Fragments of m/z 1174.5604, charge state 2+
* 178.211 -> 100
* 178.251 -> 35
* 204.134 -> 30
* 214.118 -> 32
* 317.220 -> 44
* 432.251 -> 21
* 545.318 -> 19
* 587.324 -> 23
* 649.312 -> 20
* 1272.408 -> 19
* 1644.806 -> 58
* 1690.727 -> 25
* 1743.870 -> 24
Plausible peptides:
1) VNYNNVNTNSFANSELIDLGK, carrying a sodium ion in place of a proton (+21.982 Da) at an undetermined site - 40%
Neutral mass: 2347.106 Da
What each peak is:
* 178.211 -> 100 = n/a
* 178.251 -> 35 = n/a
* 204.134 -> 30 = y2
* 214.118 -> 32 = b2
* 317.220 -> 44 = y3
* 432.251 -> 21 = y4
* 545.318 -> 19 = n/a
* 587.324 -> 23 = n/a
* 649.312 -> 20 = n/a
* 1272.408 -> 19 = n/a
* 1644.806 -> 58 = y15
* 1690.727 -> 25 = b15
* 1743.870 -> 24 = y16

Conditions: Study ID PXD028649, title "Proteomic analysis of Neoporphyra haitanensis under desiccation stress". Derived from Pyropia haitanensis. The sample was digested using trypsin. Precursors were fragmented using HCD; instrument: Orbitrap Fusion Lumos.